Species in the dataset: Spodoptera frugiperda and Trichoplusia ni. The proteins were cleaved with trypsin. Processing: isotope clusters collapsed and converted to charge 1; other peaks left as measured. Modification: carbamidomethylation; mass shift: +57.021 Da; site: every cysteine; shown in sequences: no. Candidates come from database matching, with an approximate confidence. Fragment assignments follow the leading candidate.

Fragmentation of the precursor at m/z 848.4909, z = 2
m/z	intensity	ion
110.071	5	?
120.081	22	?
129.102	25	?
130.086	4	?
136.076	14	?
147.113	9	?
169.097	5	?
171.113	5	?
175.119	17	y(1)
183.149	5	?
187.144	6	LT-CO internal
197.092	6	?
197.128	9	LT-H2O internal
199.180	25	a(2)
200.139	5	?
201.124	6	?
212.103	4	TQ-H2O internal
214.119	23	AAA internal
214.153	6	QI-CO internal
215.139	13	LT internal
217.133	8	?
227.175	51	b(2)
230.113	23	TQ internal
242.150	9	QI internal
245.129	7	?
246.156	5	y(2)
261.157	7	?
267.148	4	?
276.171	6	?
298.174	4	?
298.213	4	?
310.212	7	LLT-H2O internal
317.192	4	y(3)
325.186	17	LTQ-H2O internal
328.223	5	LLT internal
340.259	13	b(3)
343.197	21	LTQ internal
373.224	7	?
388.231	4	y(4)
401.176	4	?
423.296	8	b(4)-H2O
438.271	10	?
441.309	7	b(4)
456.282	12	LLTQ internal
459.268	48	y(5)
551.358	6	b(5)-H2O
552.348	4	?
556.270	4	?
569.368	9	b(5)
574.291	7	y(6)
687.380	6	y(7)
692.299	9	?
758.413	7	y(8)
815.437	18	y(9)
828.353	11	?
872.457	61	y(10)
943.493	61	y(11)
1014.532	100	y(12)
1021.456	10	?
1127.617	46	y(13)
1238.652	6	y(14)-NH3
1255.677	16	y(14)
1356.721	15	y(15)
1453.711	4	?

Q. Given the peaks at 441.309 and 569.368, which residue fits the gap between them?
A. Here the gap is 128.059, a match for glutamine (Q) with its residue mass of 128.059.

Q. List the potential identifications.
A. LLLTQIAAGGALDAAAAR
Posterior probability: 0.99